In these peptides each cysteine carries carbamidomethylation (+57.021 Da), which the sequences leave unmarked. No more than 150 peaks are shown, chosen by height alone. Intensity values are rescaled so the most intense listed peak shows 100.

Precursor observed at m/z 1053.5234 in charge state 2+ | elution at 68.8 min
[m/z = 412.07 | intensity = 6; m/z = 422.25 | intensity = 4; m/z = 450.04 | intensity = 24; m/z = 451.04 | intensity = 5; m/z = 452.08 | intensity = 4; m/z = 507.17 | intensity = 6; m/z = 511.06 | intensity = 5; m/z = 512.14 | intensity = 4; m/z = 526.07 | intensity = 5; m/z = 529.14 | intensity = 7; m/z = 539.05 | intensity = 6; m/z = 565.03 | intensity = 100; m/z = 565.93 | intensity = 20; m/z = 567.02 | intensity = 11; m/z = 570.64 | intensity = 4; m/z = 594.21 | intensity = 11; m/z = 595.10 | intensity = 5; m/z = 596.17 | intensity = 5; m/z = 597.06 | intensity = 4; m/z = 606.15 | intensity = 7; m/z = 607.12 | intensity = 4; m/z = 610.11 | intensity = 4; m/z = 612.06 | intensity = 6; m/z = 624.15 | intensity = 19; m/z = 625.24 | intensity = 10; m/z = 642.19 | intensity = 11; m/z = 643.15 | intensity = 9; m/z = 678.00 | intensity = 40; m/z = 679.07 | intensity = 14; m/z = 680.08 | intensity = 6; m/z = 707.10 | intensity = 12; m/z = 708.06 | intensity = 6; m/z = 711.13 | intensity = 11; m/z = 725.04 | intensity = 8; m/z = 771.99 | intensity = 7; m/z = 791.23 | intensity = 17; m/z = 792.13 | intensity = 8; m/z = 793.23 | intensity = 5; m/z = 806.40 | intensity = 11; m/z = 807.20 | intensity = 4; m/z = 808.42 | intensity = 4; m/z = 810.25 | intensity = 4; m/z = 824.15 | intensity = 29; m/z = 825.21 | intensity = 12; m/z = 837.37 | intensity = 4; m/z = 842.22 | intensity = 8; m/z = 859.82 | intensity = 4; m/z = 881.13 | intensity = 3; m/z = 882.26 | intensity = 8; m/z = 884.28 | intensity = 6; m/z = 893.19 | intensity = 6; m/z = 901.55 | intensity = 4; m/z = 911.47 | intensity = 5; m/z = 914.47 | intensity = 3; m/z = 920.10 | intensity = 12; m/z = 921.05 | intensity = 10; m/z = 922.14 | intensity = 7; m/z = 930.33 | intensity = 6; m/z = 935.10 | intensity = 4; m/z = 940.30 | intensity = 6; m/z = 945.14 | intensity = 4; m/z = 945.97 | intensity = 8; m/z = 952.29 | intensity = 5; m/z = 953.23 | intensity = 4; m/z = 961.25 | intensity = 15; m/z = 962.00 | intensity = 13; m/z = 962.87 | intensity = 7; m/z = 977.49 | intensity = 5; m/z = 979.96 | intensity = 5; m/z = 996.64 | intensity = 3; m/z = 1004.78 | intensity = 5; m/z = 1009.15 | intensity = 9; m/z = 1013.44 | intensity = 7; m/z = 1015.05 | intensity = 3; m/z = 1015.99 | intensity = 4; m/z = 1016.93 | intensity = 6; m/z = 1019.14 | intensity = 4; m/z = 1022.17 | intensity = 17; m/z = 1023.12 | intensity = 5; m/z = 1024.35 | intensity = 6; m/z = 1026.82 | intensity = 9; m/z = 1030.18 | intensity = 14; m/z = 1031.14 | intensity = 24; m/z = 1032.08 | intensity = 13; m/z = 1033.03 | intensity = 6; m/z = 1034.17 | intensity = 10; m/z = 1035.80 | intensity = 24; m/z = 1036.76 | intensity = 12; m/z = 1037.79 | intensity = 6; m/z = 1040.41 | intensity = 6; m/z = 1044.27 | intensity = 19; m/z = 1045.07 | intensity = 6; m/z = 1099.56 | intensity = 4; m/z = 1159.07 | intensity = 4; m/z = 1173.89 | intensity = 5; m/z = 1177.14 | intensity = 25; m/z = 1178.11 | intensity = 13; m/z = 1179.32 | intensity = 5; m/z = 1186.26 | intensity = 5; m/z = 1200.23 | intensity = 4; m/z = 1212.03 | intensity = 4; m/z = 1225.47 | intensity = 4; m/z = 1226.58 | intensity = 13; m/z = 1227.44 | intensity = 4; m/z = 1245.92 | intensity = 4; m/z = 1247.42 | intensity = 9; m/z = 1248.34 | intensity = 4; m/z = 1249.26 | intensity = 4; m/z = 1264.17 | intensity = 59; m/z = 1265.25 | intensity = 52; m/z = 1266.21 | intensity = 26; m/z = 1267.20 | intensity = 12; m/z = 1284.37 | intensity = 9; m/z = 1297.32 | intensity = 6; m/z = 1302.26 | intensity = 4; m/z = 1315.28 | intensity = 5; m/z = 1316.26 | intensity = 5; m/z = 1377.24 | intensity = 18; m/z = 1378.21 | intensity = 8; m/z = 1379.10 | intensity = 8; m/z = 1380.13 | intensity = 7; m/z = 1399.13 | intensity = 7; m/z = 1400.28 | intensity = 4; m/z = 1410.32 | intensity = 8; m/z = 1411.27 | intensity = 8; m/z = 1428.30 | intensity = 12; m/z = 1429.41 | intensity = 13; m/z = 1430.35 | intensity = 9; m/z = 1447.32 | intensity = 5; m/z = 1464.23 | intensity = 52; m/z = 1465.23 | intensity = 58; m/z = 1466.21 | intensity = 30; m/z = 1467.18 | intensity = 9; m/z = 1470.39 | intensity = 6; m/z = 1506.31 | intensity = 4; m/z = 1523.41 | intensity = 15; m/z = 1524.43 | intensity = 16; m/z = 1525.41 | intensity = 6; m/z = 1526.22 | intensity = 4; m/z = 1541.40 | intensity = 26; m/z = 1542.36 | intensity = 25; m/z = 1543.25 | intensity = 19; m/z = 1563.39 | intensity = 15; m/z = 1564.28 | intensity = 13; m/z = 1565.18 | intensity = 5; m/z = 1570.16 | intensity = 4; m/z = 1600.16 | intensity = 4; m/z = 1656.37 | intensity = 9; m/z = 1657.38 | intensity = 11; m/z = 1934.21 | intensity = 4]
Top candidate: IATGSLVSLSEQELIDCDR [near certain, 99%]
Mods: only the fixed ones; Calculated mass: 2105.0310 Da; Explained intensity: 55%; Measured neutral mass: 2105.032 Da; Order taken from the database: I1-A2, T3-L6, E11-Q12, C17-R19
Assigned peaks:
y3: 450.04
y3 isotope: 451.04
y4: 565.03
y4 isotope: 565.93
b7-H2O: 624.15
b7: 642.19
y5: 678.00
y5 isotope: 679.07
b8-H2O: 711.13
y6: 791.23
y6 isotope: 792.13
b9-H2O: 824.15
b9-H2O isotope: 825.21
b9: 842.22
y7: 920.10
y17^2: 961.25
y8-H2O or a11: 1030.18
y8-NH3: 1031.14
y8-NH3 isotope: 1032.08
prec-H2O^2: 1044.27
y9-H2O: 1159.07
y9: 1177.14
y9 isotope: 1178.11
b12: 1186.26
y10: 1264.17
y10 isotope: 1265.25
b13-H2O: 1297.32
b13: 1315.28
y11: 1377.24
y11 isotope: 1378.21
b14-H2O: 1410.32
b14-H2O isotope: 1411.27
b14: 1428.30
b14 isotope: 1429.41
y12-NH3: 1447.32
y12: 1464.23
y12 isotope: 1465.23
b15-H2O: 1523.41
b15-NH3: 1524.43
b15-NH3 isotope: 1525.41
b15: 1541.40
b15 isotope: 1542.36
y13: 1563.39
y13 isotope: 1564.28

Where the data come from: Enzymatic digestion was performed using trypsin. The fragmentation method was CID. The fragment scans are low resolution (about ±0.5 m/z).